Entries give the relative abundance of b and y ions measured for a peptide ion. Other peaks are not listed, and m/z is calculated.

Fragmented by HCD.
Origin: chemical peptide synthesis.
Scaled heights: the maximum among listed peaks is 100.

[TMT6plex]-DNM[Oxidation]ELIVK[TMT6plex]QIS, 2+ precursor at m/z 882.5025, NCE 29
- 345.197;42 b(1)
- 459.240;14 b(2)
- 606.275;5 b(3)
- 704.450;39 y(4)
- 709.410;46 b(8)^2
- 735.318;14 b(4)
- 773.439;91 b(9)^2
- 803.519;32 y(5)
- 829.981;100 b(10)^2
- 848.402;14 b(5)
- 916.603;15 y(6)
- 961.486;15 b(6)
- 1029.687;14 y(7)
- 1060.555;12 b(7)
- 1158.729;7 y(8)
- 1305.765;2 y(9)
- 1419.808;4 y(10)
- 1545.871;11 b(9)

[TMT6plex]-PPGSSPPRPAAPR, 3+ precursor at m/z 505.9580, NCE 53
- 172.108;4 y(3)^2
- 175.119;100 y(1)
- 256.153;11 y(5)^2
- 272.172;27 y(2)
- 327.223;13 b(1)
- 343.209;10 y(3)
- 414.246;14 y(4)
- 431.256;9 y(8)^2
- 481.297;27 b(3)
- 503.288;4 b(8)^2
- 511.299;68 y(5)
- 568.329;32 b(4)
- 595.325;9 y(12)^2
- 655.361;25 b(5)
- 861.505;4 y(8)
- 1189.644;4 y(12)

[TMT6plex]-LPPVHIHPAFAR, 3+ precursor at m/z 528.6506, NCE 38
- 175.119;15 y(1)
- 246.156;2 y(2)
- 281.161;4 y(5)^2
- 343.254;53 b(1)
- 349.690;9 y(6)^2
- 387.247;45 b(5)^2
- 393.224;4 y(3)
- 406.232;1 y(7)^2
- 440.307;9 b(2)
- 443.789;4 b(6)^2
- 464.262;8 y(4)
- 474.762;4 y(8)^2
- 512.319;5 b(7)^2
- 537.360;2 b(3)
- 561.314;100 y(5)
- 572.822;2 y(10)^2
- 596.364;1 b(9)^2
- 621.349;12 y(11)^2
- 636.428;81 b(4)
- 698.373;41 y(6)
- 773.487;20 b(5)
- 811.457;15 y(7)
- 886.571;6 b(6)
- 948.516;5 y(8)
- 1144.637;1 y(10)

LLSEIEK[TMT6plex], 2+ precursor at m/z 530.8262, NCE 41
- 227.175;30 b(2)
- 314.207;6 b(3)
- 376.276;83 y(1)
- 443.250;4 b(4)
- 505.318;100 y(2)
- 618.402;56 y(3)
- 747.445;16 y(4)
- 834.477;44 y(5)
- 947.561;3 y(6)

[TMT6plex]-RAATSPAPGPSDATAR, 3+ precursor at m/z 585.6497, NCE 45
- 175.119;47 y(1)
- 193.639;9 b(1)^2
- 229.158;3 b(2)^2
- 246.156;9 y(2)
- 264.676;4 b(3)^2
- 315.200;8 b(4)^2
- 347.204;9 y(3)
- 358.716;19 b(5)^2
- 359.180;9 y(7)^2
- 386.271;14 b(1)
- 387.691;2 y(8)^2
- 407.243;18 b(6)^2
- 418.241;100 y(4)
- 442.761;15 b(7)^2
- 457.308;3 b(2)
- 519.798;6 b(9)^2
- 528.346;6 b(3)
- 533.268;21 y(5)
- 620.300;45 y(6)
- 629.393;9 b(4)
- 716.425;22 b(5)
- 717.353;33 y(7)
- 774.374;82 y(8)
- 813.478;12 b(6)
- 871.427;56 y(9)
- 884.515;14 b(7)
- 942.464;7 y(10)
- 1038.589;3 b(9)
- 1039.517;4 y(11)

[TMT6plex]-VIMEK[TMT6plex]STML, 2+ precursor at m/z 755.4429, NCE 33
- 263.142;3 y(2)
- 329.239;100 b(1)
- 442.323;47 b(2)
- 530.335;32 b(5)^2
- 573.363;22 b(3)
- 573.852;33 b(6)^2
- 624.375;85 b(7)^2
- 689.896;92 b(8)^2
- 702.406;26 b(4)
- 808.480;24 y(5)
- 937.523;16 y(6)
- 1068.563;31 y(7)
- 1181.647;46 y(8)